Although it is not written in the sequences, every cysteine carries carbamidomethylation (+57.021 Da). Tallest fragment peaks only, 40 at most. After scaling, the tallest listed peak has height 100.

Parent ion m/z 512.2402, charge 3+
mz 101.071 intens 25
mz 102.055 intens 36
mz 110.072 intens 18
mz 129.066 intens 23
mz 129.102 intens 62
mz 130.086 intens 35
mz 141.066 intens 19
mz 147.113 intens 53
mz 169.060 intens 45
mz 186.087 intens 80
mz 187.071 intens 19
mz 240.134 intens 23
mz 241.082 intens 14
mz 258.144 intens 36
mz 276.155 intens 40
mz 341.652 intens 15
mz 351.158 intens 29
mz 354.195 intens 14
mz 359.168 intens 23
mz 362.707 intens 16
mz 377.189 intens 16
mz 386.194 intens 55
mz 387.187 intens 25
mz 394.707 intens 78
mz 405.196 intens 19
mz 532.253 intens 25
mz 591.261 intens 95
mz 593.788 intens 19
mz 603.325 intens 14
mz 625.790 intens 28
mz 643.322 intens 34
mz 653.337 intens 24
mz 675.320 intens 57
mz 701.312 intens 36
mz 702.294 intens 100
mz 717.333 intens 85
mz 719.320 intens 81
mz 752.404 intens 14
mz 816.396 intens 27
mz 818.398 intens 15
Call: GQVRM[+15.9949]EVQGEEEK
Estimated confidence: very likely, 90%
Calculated monoisotopic mass: 1533.7093 Da; Share of listed intensity explained: 78%; Bond coverage: 8 of 12; Protein: Peroxisomal membrane protein PEX14 (PEX14, O75381); Position in protein: 307-319
Ions assigned:
- 101.071: imm(Q)
- 102.055: imm(E)
- 129.102: y1-H2O
- 130.086: y1-NH3
- 147.113: y1
- 169.060: b2-NH3
- 186.087: b2
- 187.071: internal GE
- 258.144: y2-H2O
- 276.155: y2
- 351.158: y6-H2O++
- 359.168: b6++
- 387.187: y3-H2O
- 405.196: y3
- 532.253: internal VRM[+15.9949]E
- 591.261: y5
- 593.788: y10-CH4SO++
- 625.790: y10++
- 643.322: y11-CH4SO++
- 653.337: b6-CH4SO
- 675.320: y11++
- 701.312: y6-H2O
- 702.294: y6-NH3
- 717.333: b6
- 719.320: y6
- 752.404: b7-CH4SO
- 816.396: b7

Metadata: Source species: Homo sapiens. Conditions of this sample: method: Q Exactive, LC-MS/MS. The protease used was trypsin. Note that fragmentation was by HCD.